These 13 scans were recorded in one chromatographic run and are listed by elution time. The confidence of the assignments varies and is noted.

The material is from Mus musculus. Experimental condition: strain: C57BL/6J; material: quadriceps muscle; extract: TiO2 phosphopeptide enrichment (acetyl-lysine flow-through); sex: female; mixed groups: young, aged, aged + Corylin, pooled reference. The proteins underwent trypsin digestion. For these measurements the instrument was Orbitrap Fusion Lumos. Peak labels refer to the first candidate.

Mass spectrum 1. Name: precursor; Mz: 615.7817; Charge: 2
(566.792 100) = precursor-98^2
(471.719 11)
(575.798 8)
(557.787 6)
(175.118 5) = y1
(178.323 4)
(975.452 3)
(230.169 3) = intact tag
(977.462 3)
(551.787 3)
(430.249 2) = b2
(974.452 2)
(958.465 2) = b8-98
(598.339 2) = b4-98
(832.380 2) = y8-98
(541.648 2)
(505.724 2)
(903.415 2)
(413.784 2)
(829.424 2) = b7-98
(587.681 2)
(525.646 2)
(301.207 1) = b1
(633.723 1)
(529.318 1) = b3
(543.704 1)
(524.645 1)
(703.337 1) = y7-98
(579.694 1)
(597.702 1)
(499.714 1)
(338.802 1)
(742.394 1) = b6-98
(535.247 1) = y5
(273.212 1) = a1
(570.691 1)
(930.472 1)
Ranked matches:
1. (tmt)-AEVS(ph)SGSER (0.95)

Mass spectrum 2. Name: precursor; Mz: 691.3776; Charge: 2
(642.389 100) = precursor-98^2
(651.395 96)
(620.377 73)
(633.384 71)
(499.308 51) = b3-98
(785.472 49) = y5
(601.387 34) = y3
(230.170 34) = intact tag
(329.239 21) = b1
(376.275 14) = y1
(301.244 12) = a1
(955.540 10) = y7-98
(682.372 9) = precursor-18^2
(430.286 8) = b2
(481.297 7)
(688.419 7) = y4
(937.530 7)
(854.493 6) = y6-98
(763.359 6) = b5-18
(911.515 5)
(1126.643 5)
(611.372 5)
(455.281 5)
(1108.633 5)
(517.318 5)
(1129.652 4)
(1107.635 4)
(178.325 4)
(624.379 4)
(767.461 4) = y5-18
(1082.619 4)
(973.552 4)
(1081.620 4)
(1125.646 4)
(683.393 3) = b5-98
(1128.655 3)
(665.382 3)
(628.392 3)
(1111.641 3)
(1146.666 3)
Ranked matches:
1. (tmt)-VTS(ph)PSPQK(tmt) (0.99)

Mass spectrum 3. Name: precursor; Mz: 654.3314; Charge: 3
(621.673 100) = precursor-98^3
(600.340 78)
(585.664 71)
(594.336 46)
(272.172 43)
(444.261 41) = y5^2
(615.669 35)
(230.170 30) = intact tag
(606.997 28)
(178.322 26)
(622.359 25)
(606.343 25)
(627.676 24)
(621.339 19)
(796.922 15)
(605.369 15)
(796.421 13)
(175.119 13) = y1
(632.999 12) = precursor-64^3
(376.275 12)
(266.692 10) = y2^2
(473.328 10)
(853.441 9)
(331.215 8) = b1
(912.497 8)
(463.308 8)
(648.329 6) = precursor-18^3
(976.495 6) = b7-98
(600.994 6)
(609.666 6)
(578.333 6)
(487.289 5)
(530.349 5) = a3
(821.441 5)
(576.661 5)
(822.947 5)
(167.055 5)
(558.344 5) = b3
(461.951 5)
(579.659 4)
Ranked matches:
1. (tmt)-TLNM(ox)TTS(ph)PEEK(tmt)R (0.50)
2. (tmt)-TLNM(ox)T(ph)TSPEEK(tmt)R (0.25)
3. (tmt)-TLNM(ox)TT(ph)SPEEK(tmt)R (0.10)
Same sequence; the site is what is uncertain.

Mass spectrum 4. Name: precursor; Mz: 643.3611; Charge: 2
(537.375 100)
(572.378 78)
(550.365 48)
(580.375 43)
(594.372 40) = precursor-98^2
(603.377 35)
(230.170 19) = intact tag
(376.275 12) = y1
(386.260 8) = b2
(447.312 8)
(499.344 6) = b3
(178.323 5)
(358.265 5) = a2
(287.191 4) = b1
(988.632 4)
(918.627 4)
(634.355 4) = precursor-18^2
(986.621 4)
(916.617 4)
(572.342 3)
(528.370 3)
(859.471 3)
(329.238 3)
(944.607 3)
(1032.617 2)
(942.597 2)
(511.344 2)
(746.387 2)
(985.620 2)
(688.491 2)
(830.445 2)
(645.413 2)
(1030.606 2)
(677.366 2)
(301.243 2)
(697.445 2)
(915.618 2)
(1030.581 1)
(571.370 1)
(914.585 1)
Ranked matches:
1. (tmt)-GVLT(ph)TEK(tmt) (0.80)
2. (tmt)-GVLTT(ph)EK(tmt) (0.15)
Same sequence; the site is what is uncertain.

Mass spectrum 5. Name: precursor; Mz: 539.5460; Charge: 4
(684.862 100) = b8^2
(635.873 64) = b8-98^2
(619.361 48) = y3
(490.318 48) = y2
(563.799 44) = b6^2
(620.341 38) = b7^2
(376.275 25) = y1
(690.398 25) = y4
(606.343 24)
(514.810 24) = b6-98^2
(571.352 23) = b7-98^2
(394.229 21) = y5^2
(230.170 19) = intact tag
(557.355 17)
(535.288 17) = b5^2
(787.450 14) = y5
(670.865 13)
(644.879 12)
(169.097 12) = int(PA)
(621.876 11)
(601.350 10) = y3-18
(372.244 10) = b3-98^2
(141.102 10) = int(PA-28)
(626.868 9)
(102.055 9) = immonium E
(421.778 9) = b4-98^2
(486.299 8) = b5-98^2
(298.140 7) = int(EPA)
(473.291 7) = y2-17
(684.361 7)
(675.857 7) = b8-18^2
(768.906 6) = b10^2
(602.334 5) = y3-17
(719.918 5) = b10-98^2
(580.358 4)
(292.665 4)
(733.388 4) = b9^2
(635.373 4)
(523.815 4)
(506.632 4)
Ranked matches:
1. (tmt)-K(tmt)SS(ph)VEGLEPAENK(tmt) (0.55)
2. (tmt)-K(tmt)S(ph)SVEGLEPAENK(tmt) (0.40)
Same sequence; the site is what is uncertain.

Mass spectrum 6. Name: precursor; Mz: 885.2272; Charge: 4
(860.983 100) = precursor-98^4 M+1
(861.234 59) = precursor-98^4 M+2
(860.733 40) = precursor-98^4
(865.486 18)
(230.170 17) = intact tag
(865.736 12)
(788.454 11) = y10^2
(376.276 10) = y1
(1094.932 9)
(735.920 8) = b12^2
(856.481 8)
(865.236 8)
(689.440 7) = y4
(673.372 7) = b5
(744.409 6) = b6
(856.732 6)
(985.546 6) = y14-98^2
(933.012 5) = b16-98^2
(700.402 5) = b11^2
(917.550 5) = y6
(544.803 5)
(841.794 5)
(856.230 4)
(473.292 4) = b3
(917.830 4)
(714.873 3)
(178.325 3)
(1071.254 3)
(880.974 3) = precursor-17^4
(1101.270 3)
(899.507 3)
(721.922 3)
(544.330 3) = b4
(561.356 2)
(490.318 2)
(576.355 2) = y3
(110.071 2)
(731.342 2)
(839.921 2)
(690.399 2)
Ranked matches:
1. (tmt)-SGVAEAPGGSK(tmt)APS(ph)IDGK(tmt)EDLDLAEK(tmt) (0.90)

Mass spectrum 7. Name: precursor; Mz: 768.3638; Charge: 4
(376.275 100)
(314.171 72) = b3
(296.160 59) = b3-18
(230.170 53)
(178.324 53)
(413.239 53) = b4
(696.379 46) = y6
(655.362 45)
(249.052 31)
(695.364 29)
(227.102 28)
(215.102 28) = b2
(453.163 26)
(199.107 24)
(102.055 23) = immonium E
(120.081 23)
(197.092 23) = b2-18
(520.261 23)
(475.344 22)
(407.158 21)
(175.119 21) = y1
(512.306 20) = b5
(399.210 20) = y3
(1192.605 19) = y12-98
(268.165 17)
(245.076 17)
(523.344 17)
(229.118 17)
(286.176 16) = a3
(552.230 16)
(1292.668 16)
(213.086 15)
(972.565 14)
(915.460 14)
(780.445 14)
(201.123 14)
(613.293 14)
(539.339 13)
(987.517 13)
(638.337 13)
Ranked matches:
1. (ac)-ATVVVEATEPEPSGSIGNPAASTS(ph)PSLSHR (0.45)
2. (ac)-ATVVVEATEPEPSGSIGNPAAS(ph)TSPSLSHR (0.25)
3. (ac)-ATVVVEATEPEPSGSIGNPAAST(ph)SPSLSHR (0.05)
4. (ac)-ATVVVEATEPEPSGS(ph)IGNPAASTSPSLSHR (0.05)
Same sequence; the site is what is uncertain.

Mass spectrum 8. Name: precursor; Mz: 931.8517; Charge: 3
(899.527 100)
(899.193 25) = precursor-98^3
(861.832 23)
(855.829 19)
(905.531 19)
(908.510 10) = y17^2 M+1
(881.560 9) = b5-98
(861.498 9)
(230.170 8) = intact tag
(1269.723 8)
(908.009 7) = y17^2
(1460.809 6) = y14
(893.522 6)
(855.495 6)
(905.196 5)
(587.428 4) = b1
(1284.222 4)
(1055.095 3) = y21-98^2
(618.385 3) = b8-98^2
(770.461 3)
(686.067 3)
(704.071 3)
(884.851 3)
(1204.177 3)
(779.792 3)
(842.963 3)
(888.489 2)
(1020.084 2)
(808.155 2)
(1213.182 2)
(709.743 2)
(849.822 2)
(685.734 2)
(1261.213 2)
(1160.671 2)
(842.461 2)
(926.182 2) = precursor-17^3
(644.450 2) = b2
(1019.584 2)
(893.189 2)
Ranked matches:
1. (tmt)-K(tmt)GPAS(ph)PTRPAAPRPTEAPLLDL (0.60)

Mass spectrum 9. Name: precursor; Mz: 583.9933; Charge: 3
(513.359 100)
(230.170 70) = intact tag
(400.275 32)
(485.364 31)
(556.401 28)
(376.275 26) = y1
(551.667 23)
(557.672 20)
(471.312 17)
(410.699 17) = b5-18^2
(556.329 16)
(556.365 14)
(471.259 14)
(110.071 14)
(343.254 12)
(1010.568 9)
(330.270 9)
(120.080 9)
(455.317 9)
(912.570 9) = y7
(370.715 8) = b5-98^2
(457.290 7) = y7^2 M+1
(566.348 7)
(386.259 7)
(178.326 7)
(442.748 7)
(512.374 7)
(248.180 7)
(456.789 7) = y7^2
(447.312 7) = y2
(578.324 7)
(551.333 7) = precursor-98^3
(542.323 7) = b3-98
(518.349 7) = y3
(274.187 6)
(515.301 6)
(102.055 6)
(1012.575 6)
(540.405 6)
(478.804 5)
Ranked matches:
1. (tmt)-SRS(ph)PTPPSIAAK(tmt) (0.50)
2. (tmt)-SRSPT(ph)PPSIAAK(tmt) (0.30)
3. (tmt)-S(ph)RSPTPPSIAAK(tmt) (0.10)
Same sequence; the site is what is uncertain.

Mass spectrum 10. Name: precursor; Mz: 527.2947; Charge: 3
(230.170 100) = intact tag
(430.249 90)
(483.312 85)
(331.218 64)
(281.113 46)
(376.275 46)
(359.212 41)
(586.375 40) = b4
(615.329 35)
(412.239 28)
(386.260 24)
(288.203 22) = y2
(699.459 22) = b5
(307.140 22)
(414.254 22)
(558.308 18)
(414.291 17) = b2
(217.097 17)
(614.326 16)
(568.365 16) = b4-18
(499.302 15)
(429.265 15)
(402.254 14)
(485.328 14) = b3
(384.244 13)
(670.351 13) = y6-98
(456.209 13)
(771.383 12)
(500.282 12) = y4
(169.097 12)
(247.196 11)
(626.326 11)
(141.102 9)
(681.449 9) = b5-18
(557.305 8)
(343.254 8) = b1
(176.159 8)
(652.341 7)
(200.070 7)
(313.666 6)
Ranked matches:
1. (tmt)-IAATILTS(ph)PDLR (0.80)
2. (tmt)-IAATILT(ph)SPDLR (0.20)
Same sequence; the site is what is uncertain.

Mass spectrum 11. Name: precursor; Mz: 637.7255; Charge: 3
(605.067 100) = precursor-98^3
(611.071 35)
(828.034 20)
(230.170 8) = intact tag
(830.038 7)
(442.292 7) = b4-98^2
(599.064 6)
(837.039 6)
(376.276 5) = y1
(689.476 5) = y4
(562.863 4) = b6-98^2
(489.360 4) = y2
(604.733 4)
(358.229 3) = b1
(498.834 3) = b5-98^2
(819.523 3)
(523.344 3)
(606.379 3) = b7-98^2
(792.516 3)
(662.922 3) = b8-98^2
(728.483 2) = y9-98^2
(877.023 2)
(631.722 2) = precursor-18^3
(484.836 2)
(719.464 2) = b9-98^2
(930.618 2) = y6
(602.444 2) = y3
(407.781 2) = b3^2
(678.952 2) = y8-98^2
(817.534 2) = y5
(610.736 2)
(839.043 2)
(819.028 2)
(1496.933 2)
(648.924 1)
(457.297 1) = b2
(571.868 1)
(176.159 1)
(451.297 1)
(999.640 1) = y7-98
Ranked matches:
1. (tmt)-QVK(tmt)S(ph)LQSLLK(tmt) (0.99)

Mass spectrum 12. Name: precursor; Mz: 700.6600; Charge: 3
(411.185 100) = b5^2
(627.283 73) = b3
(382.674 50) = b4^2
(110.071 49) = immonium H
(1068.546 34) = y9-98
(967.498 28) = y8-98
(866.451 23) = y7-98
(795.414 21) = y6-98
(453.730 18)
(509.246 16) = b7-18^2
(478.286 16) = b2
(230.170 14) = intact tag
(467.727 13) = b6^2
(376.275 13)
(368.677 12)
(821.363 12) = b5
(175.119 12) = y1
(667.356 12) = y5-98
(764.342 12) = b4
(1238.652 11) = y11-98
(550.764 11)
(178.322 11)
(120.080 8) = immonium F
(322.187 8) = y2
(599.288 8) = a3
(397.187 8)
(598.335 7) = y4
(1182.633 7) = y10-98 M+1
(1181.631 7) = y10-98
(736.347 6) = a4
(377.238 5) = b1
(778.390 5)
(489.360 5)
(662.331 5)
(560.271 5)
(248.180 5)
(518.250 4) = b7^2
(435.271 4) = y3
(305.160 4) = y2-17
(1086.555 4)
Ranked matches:
1. (tmt)-FTC(mmts)HGLTTAQS(ph)YIFR (0.99)

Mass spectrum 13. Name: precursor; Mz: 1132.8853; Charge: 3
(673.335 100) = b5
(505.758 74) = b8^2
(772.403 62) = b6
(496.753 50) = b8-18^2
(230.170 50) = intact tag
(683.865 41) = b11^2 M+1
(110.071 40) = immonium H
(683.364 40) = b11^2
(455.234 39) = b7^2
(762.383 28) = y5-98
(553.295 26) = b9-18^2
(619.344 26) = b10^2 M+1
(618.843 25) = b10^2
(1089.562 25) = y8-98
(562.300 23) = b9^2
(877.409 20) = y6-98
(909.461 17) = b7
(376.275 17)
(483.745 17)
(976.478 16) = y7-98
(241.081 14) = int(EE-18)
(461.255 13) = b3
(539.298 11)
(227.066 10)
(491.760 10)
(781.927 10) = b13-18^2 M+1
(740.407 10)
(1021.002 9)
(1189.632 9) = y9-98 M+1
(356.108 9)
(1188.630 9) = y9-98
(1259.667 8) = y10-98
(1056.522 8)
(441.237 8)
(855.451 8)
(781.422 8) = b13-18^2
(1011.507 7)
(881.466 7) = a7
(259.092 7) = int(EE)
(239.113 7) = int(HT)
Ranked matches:
1. (tmt)-GSSPDVHTLLEITEESDAVLVDK(tmt)S(ph)DSD (0.65)
2. (tmt)-GSSPDVHTLLEITEESDAVLVDK(tmt)SDS(ph)D (0.30)
Same sequence; the site is what is uncertain.